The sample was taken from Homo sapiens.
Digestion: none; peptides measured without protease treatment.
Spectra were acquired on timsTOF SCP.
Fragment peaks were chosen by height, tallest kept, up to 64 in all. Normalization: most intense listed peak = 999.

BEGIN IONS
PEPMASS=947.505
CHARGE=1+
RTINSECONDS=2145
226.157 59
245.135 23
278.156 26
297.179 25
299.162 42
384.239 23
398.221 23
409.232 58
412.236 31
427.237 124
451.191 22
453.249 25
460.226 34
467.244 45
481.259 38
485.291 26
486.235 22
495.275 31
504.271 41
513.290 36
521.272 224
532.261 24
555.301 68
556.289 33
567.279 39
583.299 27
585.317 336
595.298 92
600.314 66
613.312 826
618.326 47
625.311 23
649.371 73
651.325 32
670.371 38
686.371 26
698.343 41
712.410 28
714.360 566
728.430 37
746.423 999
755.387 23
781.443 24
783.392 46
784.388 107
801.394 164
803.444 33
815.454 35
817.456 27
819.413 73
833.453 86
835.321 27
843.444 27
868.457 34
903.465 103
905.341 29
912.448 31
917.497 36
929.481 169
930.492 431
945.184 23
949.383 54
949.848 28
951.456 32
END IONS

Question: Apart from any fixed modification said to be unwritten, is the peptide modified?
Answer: Negative.

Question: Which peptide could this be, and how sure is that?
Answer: NSPKWTSK
Confidence: 0.99

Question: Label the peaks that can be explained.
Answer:
- 521.272: y4
- 649.371: y5
- 746.423: y6
- 833.453: y7
- 427.237: b4
- 613.312: b5
- 714.360: b6
- 801.394: b7
- 815.454: y7-H2O
- 595.298: b5-H2O
- 585.317: a5
- 686.371: a6
- 929.481: precursor-H2O
- 226.157: internal PK
- 412.236: internal PKW
- 513.290: internal PKWT
- 600.314: internal PKWTS

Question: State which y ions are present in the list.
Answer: y4, y5, y6 and y7.

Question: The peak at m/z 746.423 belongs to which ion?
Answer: What appears at m/z 746.423 is y6, namely the last 6 residues (PKWTSK), charge 1+.

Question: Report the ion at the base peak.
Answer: mz=746.423; ion=y6; description=the last 6 residues (PKWTSK), charge 1+